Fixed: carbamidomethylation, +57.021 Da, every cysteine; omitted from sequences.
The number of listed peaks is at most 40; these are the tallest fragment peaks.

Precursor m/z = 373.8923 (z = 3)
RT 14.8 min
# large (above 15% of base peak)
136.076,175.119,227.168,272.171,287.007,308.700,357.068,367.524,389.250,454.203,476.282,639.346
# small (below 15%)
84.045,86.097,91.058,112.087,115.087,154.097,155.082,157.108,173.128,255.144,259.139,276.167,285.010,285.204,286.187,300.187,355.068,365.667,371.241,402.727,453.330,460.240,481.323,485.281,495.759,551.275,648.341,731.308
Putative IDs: {"RKPVYSLTR": "99%"}
PTMs: none
Formula: C50H86N16O13
Calculated mass: 1118.6560 Da
Backbone bonds with an ion: 6 of 8
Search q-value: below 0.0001
From protein: Regulatory protein cII (Partial) (FRAAL5440, Q0REN5)
Measured neutral mass: 1118.655 Da
Matched peaks: 86.097 imm(L/I), 112.087 imm(R-NH3), 136.076 imm(Y), 157.108 y1-H2O, 175.119 y1, 259.139 y2-NH3, 276.167 y2, 285.204 b2, 371.241 y3-H2O, 389.250 y3, 453.330 a4, 476.282 y4, 481.323 b4, 639.346 y5

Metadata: Species of origin: Frankia alni ACN14a. Protein digestion was performed with trypsin. Acquired on Q Exactive.